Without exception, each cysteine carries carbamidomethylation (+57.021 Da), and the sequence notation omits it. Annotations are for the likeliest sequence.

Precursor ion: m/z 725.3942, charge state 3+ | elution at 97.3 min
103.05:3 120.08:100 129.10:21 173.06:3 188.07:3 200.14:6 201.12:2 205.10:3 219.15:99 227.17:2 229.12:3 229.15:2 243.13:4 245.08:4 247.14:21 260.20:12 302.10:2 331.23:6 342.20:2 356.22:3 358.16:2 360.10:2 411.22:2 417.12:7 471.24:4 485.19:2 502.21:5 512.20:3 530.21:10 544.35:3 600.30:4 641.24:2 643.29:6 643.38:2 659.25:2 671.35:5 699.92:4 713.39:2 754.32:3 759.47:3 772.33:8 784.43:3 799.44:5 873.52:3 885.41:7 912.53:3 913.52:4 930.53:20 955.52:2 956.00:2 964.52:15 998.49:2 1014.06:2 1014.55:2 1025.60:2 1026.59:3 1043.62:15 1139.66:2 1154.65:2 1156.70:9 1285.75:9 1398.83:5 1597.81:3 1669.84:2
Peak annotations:
260.20,y2
331.23,y3
544.35,y5
759.47,y7
873.52,y8
930.53,y9
1043.62,y10
1156.70,y11
1285.75,y12
643.38,y12 2+
1398.83,y13
699.92,y13 2+
964.52,y18 2+
1014.06,y19 2+
247.14,b2
912.53,y9-H2O
913.52,y9-NH3
1025.60,y10-H2O
1026.59,y10-NH3
955.52,y18-H2O 2+
956.00,y18-NH3 2+
219.15,a2
173.06,int. GD
200.14,int. AK
201.12,int. DL-CO
227.17,int. LL
229.12,int. DL
243.13,int. LE
245.08,int. DE
302.10,int. GDE
342.20,int. DLL
356.22,int. LLE
358.16,int. EDL
360.10,int. DED
417.12,int. GDED
471.24,int. EDLL
120.08,imm F
Proposed sequence: FVGDEDLLEIIGNSKNVAKL (confidence 99%)
Mods: none
Elemental formula: C97H160N24O32
Calculated monoisotopic mass: 2173.1630 Da
Precursor error: -1.0 ppm
Share of listed intensity explained: 78%
Backbone bonds with an ion: 12 of 19
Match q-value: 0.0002
Source protein: Cytoplasmic dynein 1 heavy chain 1 (DYNC1H1, Q14204)
Neutral mass: 2173.161 Da
Order taken from the database: G3-L7, S14-K15, N16-V17, K19-L20

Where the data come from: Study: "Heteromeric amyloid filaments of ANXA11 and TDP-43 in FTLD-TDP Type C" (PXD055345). The sample was obtained from Homo sapiens. Sample conditions: material: prefrontal cortex, sarkosyl-insoluble filament extract; clinical group: FTLD-TDP type C; extract: sarkosyl-insoluble, chymotrypsin digest; fraction: 2. The sample was digested using chymotrypsin. Measured on Q Exactive Plus (HCD).